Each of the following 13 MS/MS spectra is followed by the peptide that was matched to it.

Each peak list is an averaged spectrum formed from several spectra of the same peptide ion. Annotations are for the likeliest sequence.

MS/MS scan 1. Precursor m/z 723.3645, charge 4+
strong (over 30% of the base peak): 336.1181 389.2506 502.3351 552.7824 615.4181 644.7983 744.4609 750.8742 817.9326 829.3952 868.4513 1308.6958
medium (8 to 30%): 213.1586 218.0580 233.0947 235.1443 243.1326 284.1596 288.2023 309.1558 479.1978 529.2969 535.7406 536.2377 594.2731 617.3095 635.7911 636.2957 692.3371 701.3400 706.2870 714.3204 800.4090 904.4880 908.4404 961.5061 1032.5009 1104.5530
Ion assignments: 213.1586: internal IV; 218.0580: internal GC[+57.0215]; 243.1326: internal EI; 288.2023: y2; 389.2506: y3; 502.3351: y4; 594.2731: b10²⁺; 615.4181: y5; 635.7911: b11-H2O²⁺; 644.7983: b11²⁺; 692.3371: b12-H2O²⁺; 701.3400: b12²⁺; 744.4609: y6; 750.8742: b13²⁺; 800.4090: b14²⁺; 904.4880: y7; 908.4404: b16²⁺; 961.5061: y8
Proposed sequence: DRSLSAQYEHTIVVTDNGC[+57.0215]EILTLR
Confidence: firm
Bonds covered: 13 of 24
Protein: Methionine aminopeptidase (map, P0AE18)
Protein's organism: Escherichia coli

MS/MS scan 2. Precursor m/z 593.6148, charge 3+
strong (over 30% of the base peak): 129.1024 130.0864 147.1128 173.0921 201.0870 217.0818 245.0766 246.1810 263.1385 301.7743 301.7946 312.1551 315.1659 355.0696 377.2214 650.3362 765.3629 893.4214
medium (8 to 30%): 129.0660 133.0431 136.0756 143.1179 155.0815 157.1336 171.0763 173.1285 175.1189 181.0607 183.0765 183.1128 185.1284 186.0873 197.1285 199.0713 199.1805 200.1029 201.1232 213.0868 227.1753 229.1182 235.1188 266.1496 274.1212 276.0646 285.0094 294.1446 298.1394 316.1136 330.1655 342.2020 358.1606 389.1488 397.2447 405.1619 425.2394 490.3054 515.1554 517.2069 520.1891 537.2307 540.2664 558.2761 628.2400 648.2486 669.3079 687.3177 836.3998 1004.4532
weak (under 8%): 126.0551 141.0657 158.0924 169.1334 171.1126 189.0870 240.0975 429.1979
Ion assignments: 129.1024: y1-H2O; 130.0864: y1-NH3; 133.0431: immonium C(cam); 147.1128: y1; 189.0870: a2; 199.0713: b2-H2O; 217.0818: b2; 246.1810: y2; 312.1551: b3-H2O; 316.1136: internal DEA; 330.1655: b3; 342.2020: internal LLD; 358.1606: internal LDE; 377.2214: y3; 389.1488: internal DC[+57.0215]L; 405.1619: internal C[+57.0215]LM; 425.2394: b4-H2O; 429.1979: internal LDEA; 490.3054: y4; 520.1891: internal DC[+57.0215]LM; 540.2664: b5-H2O; 558.2761: b5; 650.3362: y5; 669.3079: b6-H2O; 687.3177: b6; 765.3629: y6; 836.3998: y7; 893.4214: y8; 1004.4532: y9-NH3
Proposed sequence: ESLLDEAQGADC[+57.0215]LMVK
Confidence: firm
Bonds covered: 12 of 15
Protein: Delta-aminolevulinic acid dehydratase (hemB, P0ACB2)
Protein's organism: Escherichia coli

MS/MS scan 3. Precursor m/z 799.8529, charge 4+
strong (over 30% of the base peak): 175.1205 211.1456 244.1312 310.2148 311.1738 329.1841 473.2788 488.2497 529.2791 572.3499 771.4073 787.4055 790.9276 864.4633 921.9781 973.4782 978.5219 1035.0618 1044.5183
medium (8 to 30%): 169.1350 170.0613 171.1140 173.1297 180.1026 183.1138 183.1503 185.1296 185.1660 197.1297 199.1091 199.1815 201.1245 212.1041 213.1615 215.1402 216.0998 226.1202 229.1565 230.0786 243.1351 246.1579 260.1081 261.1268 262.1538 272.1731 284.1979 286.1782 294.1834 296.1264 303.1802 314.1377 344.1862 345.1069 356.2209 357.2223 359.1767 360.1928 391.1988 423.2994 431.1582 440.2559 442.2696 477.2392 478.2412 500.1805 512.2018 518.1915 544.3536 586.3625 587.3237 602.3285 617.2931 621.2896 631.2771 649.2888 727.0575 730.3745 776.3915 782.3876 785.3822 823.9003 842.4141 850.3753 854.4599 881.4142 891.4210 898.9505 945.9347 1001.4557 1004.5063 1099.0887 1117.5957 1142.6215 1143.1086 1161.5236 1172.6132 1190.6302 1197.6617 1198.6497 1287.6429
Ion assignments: 175.1205: y1; 262.1538: y2; 296.1264: internal PES-H2O; 314.1377: internal PES; 391.1988: y3; 431.1582: b4-H2O; 478.2412: y8-H2O²⁺; 488.2497: y4; 518.1915: b5-H2O; 617.2931: y5; 621.2896: a6; 631.2771: b6-H2O; 649.2888: b6; 730.3745: y6; 787.4055: y7; 823.9003: y14²⁺; 881.4142: y15²⁺; 945.9347: y16²⁺; 973.4782: y8; 1001.4557: y17-NH3²⁺; 1044.5183: y9; 1161.5236: y20²⁺; 1172.6132: y10; 1287.6429: y11
Proposed sequence: EGFDSLPESSEQEDDMLDKAWGLEPESR
Confidence: firm
Bonds covered: 16 of 27
Protein: 2Fe-2S ferredoxin (fdx, P0A9R4)
Protein's organism: Escherichia coli

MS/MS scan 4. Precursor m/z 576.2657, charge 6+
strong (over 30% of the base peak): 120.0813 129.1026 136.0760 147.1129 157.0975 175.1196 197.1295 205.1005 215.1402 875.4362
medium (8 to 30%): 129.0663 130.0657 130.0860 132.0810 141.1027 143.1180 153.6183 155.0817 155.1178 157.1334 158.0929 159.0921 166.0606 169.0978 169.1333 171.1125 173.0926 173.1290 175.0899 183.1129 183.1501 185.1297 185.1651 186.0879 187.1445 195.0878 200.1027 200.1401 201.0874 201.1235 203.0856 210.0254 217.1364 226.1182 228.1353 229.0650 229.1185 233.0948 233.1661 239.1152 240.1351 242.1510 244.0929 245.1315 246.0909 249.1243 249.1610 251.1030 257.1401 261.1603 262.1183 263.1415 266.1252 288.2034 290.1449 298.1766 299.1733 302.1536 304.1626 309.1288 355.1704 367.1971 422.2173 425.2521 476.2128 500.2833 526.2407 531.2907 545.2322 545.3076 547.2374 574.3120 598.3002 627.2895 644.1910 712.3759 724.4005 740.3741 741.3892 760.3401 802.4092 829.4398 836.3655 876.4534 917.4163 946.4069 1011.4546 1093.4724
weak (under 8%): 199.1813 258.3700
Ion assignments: 120.0813: immonium F; 136.0760: immonium Y; 158.0929: y1-NH3; 173.0926: a2; 175.1196: y1; 201.0874: b2; 226.1182: internal PAG; 290.1449: y2; 302.1536: internal MAV; 476.2128: y4; 547.2374: y9²⁺; 627.2895: b6-H2O; 760.3401: y6; 946.4069: y8; 1093.4724: y9
Proposed sequence: EAEIMAVFHYIPLHGC[+57.0215]PAGEHFGEFHGEDR
Confidence: good
Bonds covered: 7 of 29
Protein: dTDP-4-amino-4,6-dideoxygalactose transaminase (wecE, P27833)
Protein's organism: Escherichia coli

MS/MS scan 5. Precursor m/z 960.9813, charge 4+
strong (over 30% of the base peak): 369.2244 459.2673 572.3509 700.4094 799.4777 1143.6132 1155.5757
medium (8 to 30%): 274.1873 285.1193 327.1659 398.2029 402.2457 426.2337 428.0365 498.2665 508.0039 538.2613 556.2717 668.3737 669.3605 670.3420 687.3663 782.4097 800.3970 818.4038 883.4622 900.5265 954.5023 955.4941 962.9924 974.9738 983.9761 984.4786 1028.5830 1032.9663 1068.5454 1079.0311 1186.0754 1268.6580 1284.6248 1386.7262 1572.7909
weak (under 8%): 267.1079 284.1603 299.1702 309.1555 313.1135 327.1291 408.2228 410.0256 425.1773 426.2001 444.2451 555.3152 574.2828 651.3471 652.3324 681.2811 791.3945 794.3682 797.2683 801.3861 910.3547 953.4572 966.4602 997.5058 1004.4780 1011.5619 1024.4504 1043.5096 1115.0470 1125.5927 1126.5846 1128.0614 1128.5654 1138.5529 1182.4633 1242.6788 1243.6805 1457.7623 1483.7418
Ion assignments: 369.2244: y3; 498.2665: y4; 651.3471: y6-NH3; 668.3737: y6; 782.4097: y7; 883.4622: y8; 954.5023: y9; 955.4941: y9 M+1; 983.9761: y19-H2O²⁺; 984.4786: y19-NH3²⁺; 1068.5454: y10; 1128.5654: y32³⁺; 1138.5529: y11-NH3; 1155.5757: y11; 1268.6580: y12; 1483.7418: y14
Proposed sequence: ESIKTHGLRN[+0.9840]STLSALM[+15.9949]PSETSSQISNATNGIEPPR
Confidence: good
Bonds covered: 11 of 35
Protein: Ribonucleoside-diphosphate reductase 1 subunit alpha (nrdA, P00452)
Protein's organism: Escherichia coli

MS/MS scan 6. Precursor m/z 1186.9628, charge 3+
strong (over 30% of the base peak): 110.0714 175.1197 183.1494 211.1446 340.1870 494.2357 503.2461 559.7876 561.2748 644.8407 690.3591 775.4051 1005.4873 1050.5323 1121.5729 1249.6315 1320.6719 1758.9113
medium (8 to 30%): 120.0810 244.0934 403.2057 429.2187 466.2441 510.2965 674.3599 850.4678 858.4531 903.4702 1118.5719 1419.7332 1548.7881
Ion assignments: 110.0714: immonium H; 120.0810: immonium F; 175.1197: y1; 183.1494: internal PI-CO; 211.1446: internal PI; 244.0934: b2; 340.1870: internal PIE; 403.2057: y4; 429.2187: internal PAM[+15.9949]L; 466.2441: a4; 494.2357: b4; 503.2461: b9²⁺; 510.2965: internal PIEVA; 559.7876: b10²⁺; 561.2748: y6; 644.8407: b12²⁺; 674.3599: y7; 690.3591: b6; 775.4051: y8; 850.4678: b16²⁺; 858.4531: b8; 903.4702: y9; 1005.4873: b9; 1050.5323: y10; 1118.5719: b10; 1121.5729: y11; 1249.6315: y12; 1320.6719: y13; 1419.7332: y14; 1548.7881: y15; 1758.9113: y17
Proposed sequence: DQLHPVPAM[+15.9949]LLGALNLTPIEVAQAFQTIASGGNR
Confidence: firm
Bonds covered: 21 of 33
Protein: Penicillin-binding protein 1B (mrcB, P02919)
Protein's organism: Escherichia coli

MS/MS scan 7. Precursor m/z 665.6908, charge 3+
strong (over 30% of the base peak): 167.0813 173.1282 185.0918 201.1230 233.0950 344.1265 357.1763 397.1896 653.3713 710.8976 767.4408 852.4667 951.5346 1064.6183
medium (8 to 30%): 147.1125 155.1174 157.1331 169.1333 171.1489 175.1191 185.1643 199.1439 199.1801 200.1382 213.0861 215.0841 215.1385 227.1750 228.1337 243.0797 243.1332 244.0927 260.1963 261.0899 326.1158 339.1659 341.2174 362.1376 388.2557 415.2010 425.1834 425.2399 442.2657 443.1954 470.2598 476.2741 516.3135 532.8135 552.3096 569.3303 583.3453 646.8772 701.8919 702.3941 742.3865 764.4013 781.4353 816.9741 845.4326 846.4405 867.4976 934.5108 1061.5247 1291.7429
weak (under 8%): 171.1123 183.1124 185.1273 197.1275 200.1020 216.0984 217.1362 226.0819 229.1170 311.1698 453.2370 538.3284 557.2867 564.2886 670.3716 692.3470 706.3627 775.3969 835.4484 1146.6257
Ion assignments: 147.1125: y1; 233.0950: a2; 243.0797: b2-H2O; 260.1963: y2; 261.0899: b2; 344.1265: b3-H2O; 362.1376: b3; 388.2557: y3; 443.1954: b4-H2O; 476.2741: y8²⁺; 516.3135: y4; 532.8135: y9²⁺; 653.3713: y5; 764.4013: y6-NH3; 781.4353: y6; 835.4484: y7-NH3; 852.4667: y7; 934.5108: y8-NH3; 951.5346: y8; 1064.6183: y9
Proposed sequence: EMTVIEN[+0.9840]LLVAQHQQLK
Confidence: firm
Bonds covered: 11 of 16
Protein: High-affinity branched-chain amino acid transport ATP-binding protein LivG (livG, P0A9S7)
Protein's organism: Escherichia coli

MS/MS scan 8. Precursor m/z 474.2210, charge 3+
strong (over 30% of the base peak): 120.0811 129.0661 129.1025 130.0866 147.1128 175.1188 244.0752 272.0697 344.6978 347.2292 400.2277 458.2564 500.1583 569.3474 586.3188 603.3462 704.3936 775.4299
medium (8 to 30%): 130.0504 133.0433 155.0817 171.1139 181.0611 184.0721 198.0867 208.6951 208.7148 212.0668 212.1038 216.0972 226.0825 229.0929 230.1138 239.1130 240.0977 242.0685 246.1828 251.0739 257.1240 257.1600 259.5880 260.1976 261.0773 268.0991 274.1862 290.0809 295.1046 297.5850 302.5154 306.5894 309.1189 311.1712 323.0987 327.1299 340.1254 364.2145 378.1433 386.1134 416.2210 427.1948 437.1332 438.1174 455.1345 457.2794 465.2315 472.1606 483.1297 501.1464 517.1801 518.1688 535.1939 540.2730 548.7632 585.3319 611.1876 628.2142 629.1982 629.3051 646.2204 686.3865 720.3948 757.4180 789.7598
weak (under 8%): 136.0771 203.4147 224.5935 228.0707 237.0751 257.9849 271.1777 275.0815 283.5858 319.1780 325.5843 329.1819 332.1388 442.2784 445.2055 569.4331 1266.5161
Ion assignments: 129.1025: y1-H2O; 130.0866: y1-NH3; 133.0433: immonium C(cam); 147.1128: y1; 260.1976: y2; 272.0697: b2-H2O; 290.0809: b2; 311.1712: internal QSL-H2O; 329.1819: internal QSL; 347.2292: y3; 386.1134: b3-H2O; 445.2055: internal TQQS; 457.2794: y4-H2O; 458.2564: y4-NH3; 500.1583: b4-H2O; 517.1801: internal C[+57.0215]NNQ; 518.1688: b4; 585.3319: y5-H2O; 586.3188: y5-NH3; 603.3462: y5; 628.2142: b5-H2O; 629.1982: b5-NH3; 646.2204: b5; 686.3865: y6-H2O; 704.3936: y6; 757.4180: y7-H2O; 775.4299: y7
Proposed sequence: EC[+57.0215]NNQATQQSLK
Confidence: firm
Bonds covered: 8 of 11
Protein: Phosphate starvation-inducible protein PsiF (psiF, P0AFM4)
Protein's organism: Escherichia coli

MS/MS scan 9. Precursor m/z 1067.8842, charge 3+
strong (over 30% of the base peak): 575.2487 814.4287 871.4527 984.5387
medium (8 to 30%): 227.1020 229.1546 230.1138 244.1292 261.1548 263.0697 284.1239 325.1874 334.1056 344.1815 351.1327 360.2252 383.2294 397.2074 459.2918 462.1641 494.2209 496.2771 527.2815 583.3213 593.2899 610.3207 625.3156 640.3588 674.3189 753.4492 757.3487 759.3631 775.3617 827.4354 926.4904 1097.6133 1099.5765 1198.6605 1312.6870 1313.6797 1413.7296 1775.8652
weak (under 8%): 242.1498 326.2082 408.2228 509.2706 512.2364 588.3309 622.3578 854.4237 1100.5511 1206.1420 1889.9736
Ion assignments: 227.1020: internal PE; 242.1498: internal QL; 244.1292: y2-NH3; 261.1548: y2; 263.0697: b2; 284.1239: internal GPE; 325.1874: internal PNI; 334.1056: b3; 360.2252: y3; 397.2074: internal LGPE; 459.2918: y4; 462.1641: b4; 575.2487: b5; 588.3309: y5; 610.3207: b6-CH4SO; 674.3189: b6; 757.3487: b7-H2O; 775.3617: b7; 814.4287: y7; 854.4237: b8-H2O; 871.4527: y8; 984.5387: y9; 1097.6133: y10; 1198.6605: y11; 1312.6870: y12; 1313.6797: b12; 1413.7296: y13; 1775.8652: y16; 1889.9736: b17
Proposed sequence: DM[+15.9949]AQLVTPNITLINTM[+15.9949]TNTILGPEEVVNK
Confidence: firm
Bonds covered: 19 of 28
Protein: DNA polymerase I (polA, P00582)
Protein's organism: Escherichia coli

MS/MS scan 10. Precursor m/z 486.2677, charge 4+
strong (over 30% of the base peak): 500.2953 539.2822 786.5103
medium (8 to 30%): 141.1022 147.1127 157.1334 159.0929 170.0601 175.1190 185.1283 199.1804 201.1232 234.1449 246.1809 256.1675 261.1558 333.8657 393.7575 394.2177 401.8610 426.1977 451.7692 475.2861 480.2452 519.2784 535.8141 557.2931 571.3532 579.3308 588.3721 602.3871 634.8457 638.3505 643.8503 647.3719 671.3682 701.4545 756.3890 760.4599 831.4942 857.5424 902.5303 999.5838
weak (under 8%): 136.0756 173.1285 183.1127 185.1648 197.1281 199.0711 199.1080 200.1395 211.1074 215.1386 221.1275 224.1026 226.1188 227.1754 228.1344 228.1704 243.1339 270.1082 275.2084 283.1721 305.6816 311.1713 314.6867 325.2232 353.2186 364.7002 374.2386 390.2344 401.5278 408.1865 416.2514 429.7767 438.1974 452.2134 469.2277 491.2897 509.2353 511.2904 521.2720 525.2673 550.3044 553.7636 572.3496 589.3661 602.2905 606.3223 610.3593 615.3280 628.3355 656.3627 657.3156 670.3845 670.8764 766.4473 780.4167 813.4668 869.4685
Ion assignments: 147.1127: y1; 157.1334: internal AL-CO; 185.1283: internal AL; 200.1395: internal AK; 234.1449: y2; 256.1675: internal AAL; 311.1713: b3-H2O; 333.8657: y10³⁺; 353.2186: internal PAAL; 390.2344: y4; 416.2514: y8²⁺; 426.1977: b4-H2O; 451.7692: y9²⁺; 491.2897: y10-H2O²⁺; 500.2953: y10²⁺; 519.2784: y5; 535.8141: y11²⁺; 539.2822: b5-H2O; 557.2931: b5; 579.3308: y12²⁺; 610.3593: internal PAALKE; 634.8457: y13-H2O²⁺; 638.3505: b6-H2O; 643.8503: y13²⁺; 647.3719: y6; 656.3627: b6; 760.4599: y7; 831.4942: y8; 902.5303: y9; 999.5838: y10
Proposed sequence: EAKDLVESAPAALKEGVSK
Confidence: firm
Bonds covered: 13 of 18
Protein: Large ribosomal subunit protein bL12 (rplL, P0A7K2)
Protein's organism: Escherichia coli

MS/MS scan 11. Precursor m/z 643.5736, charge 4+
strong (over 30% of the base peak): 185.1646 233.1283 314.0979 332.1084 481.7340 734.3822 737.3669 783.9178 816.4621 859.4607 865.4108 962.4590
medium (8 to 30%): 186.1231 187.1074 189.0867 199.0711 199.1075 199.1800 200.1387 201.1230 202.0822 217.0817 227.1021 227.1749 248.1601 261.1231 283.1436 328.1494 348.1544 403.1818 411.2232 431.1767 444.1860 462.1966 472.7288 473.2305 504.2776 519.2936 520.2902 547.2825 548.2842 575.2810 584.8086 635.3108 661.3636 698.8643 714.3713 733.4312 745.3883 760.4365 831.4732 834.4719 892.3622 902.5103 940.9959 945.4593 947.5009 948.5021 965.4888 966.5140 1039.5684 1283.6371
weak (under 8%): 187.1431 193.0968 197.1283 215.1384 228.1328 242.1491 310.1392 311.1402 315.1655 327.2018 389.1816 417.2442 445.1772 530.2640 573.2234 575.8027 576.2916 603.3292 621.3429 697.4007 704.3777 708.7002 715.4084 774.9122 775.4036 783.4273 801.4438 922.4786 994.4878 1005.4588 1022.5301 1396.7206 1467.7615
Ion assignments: 189.0867: a2; 199.0711: b2-H2O; 217.0817: b2; 242.1491: internal AAV; 248.1601: y2; 314.0979: b3-H2O; 315.1655: internal SNI; 327.2018: internal NIV; 332.1084: b3; 348.1544: internal PYS; 403.1818: a4; 411.2232: y3; 431.1767: b4; 462.1966: internal PYSN; 520.2902: y9²⁺; 530.2640: y4-H2O; 548.2842: y4; 575.2810: internal PYSNI; 575.8027: y10-H2O²⁺; 576.2916: y10-NH3²⁺; 584.8086: y10²⁺; 661.3636: y5; 698.8643: y12²⁺; 714.3713: y19³⁺; 734.3822: y13²⁺; 760.4365: y6; 774.9122: y14-H2O²⁺; 775.4036: y14-H2O²⁺ M+1; 783.9178: y14²⁺; 831.4732: y7; 892.3622: b8; 902.5103: y8; 940.9959: y17²⁺; 1005.4588: b9; 1022.5301: y18²⁺; 1039.5684: y9; 1283.6371: y11; 1396.7206: y12; 1467.7615: y13
Proposed sequence: DTDVPYSNIVALN[+0.9840]EHAAVLHYTK
Confidence: firm
Bonds covered: 19 of 22
Protein: Xaa-Pro dipeptidase (pepQ, P21165)
Protein's organism: Escherichia coli

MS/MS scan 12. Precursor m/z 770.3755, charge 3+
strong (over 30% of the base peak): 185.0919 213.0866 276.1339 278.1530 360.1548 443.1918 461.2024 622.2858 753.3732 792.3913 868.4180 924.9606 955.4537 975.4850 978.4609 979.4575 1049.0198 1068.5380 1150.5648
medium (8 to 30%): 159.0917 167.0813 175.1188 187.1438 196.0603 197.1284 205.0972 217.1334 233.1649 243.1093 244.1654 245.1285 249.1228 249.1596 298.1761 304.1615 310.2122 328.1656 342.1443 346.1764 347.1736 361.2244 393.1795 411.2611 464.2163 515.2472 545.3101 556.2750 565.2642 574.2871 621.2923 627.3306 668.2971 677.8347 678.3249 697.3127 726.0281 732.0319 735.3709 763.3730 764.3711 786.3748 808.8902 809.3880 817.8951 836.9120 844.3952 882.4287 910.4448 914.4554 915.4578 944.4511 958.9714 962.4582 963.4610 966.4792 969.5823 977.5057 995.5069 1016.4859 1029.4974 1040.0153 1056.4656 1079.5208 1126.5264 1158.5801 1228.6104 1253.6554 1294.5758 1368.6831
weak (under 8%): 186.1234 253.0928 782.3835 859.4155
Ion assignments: 185.0919: a2; 186.1234: internal GK; 213.0866: b2; 217.1334: internal PF-CO; 245.1285: internal PF; 249.1228: internal FT; 253.0928: internal HD; 278.1530: y2; 328.1656: internal PFT-H2O; 342.1443: b3-H2O; 346.1764: internal PFT; 360.1548: b3; 393.1795: y3; 443.1918: b4-H2O; 461.2024: b4; 464.2163: y4; 556.2750: b5-H2O; 565.2642: y5; 574.2871: b5; 621.2923: b11²⁺; 622.2858: y6; 627.3306: y12²⁺; 677.8347: b12²⁺; 678.3249: b12²⁺ M+1; 732.0319: y20³⁺; 735.3709: y7; 753.3732: y14²⁺; 764.3711: p-H2O³⁺; 792.3913: y8; 808.8902: y15-H2O²⁺; 809.3880: y15-NH3²⁺; 817.8951: y15²⁺; 859.4155: y16-H2O²⁺; 868.4180: y16²⁺; 914.4554: b17-H2O²⁺; 924.9606: y17²⁺; 955.4537: y9; 958.9714: b18²⁺; 966.4792: y18-H2O²⁺; 975.4850: y18²⁺; 1016.4859: b19²⁺; 1040.0153: y19-H2O²⁺; 1049.0198: y19²⁺; 1056.4656: b9; 1068.5380: y10; 1253.6554: y12; 1368.6831: y13
Proposed sequence: DPFTLTEHDGKLYGLGTADMK
Confidence: firm
Bonds covered: 18 of 20
Protein: Acetylornithine deacetylase (argE, P23908)
Protein's organism: Escherichia coli

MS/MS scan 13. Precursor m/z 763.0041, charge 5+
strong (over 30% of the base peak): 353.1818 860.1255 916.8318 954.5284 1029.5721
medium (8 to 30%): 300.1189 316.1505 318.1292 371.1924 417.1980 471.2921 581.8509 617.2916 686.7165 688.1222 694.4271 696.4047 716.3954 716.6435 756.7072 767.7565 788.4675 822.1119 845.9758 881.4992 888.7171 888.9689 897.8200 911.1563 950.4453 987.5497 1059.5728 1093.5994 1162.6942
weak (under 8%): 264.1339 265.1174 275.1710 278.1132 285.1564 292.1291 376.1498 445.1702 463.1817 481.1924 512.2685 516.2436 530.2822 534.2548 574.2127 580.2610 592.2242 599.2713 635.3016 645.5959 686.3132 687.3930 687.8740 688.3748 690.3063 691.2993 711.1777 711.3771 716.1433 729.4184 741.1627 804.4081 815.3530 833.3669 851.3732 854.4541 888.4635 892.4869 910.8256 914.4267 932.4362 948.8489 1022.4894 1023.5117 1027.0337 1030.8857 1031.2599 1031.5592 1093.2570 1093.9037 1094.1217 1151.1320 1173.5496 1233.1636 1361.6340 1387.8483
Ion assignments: 264.1339: internal QY-CO; 265.1174: internal YT; 275.1710: y2; 278.1132: internal NY; 285.1564: internal GLN; 292.1291: internal QY; 300.1189: internal TSE-H2O; 316.1505: internal SEV; 318.1292: internal TSE; 353.1818: b3-H2O; 371.1924: b3; 417.1980: internal TSEV; 471.2921: y4; 481.1924: internal YTSE; 516.2436: b4-H2O; 534.2548: b4; 581.8509: y10²⁺; 617.2916: b5-H2O; 635.3016: b5; 686.7165: y19³⁺; 694.4271: y12²⁺; 696.4047: y6; 729.4184: y20³⁺; 767.7565: y21³⁺; 788.4675: y14²⁺; 822.1119: y22³⁺; 833.3669: b7-H2O; 845.9758: y15²⁺; 851.3732: b7; 860.1255: y23³⁺; 881.4992: y16²⁺; 897.8200: y24³⁺; 916.8318: y25³⁺; 932.4362: b8-H2O; 950.4453: b8; 954.5284: y26³⁺; 987.5497: y27³⁺; 1029.5721: y19²⁺; 1059.5728: y29³⁺; 1093.2570: y30³⁺; 1093.5994: y30³⁺ M+1; 1151.1320: y21²⁺; 1162.6942: y10; 1387.8483: y12
Proposed sequence: ELQYTSEVLGLNYDKPQAADSTPKPQLKPQPVQK
Confidence: firm
Bonds covered: 20 of 33
Protein: Malate:quinone oxidoreductase (mqo, P33940)
Protein's organism: Escherichia coli

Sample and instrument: Species: Escherichia coli. Fragmentation type: HCD.